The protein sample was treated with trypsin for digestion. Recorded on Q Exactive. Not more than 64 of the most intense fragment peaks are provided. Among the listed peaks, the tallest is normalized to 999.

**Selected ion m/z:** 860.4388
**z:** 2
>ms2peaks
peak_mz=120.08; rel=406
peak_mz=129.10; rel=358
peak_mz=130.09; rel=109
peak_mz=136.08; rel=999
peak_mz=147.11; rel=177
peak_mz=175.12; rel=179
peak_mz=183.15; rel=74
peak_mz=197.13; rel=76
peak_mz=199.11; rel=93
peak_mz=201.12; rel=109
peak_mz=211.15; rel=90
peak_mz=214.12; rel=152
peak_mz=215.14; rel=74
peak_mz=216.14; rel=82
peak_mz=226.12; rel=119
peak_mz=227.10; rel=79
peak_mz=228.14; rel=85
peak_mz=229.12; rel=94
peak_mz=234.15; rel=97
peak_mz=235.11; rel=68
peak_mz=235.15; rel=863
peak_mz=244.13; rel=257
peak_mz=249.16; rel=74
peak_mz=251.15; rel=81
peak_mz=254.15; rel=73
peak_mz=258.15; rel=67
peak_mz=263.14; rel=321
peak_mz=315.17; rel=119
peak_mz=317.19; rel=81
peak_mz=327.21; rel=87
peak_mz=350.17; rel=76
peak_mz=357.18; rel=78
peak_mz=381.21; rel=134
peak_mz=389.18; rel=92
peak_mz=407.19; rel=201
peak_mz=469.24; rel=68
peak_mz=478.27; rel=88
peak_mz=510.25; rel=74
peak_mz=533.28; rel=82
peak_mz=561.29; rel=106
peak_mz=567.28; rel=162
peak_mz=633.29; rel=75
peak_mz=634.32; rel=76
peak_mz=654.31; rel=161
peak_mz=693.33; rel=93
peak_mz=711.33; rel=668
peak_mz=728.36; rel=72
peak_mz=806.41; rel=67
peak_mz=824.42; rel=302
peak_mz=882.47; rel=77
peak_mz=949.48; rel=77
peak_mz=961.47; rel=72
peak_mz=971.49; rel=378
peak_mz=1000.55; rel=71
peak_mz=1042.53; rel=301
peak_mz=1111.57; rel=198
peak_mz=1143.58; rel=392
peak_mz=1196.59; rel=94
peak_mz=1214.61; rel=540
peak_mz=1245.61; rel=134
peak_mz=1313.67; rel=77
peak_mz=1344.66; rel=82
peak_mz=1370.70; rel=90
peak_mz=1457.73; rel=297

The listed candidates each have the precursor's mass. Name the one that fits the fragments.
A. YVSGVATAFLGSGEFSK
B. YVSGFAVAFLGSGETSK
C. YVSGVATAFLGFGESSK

Best fit: A
Totals of matched b and y ions: 18 for A, 8 for B and 15 for C.

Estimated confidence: secure, 99%
Ions assigned:
136.08	imm. Y
235.15	a2
711.33	y7
1214.61	y12
120.08	imm. F
1143.58	y11
971.49	y9
129.10	y1-H2O
263.14	b2
824.42	y8
1042.53	y10
1457.73	y15
244.13	int VSG
407.19	b4
147.11	y1
567.28	y5
654.31	y6
381.21	y3
226.12	int VSG-H2O
315.17	int SGVA
130.09	y1-NH3
234.15	y2
693.33	y7-H2O
389.18	b4-H2O
1370.70	y14
228.14	int GVA
216.14	y2-H2O
1313.67	y13
350.17	b3
510.25	y4
235.11	int FS
258.15	int LGS
806.41	y8-H2O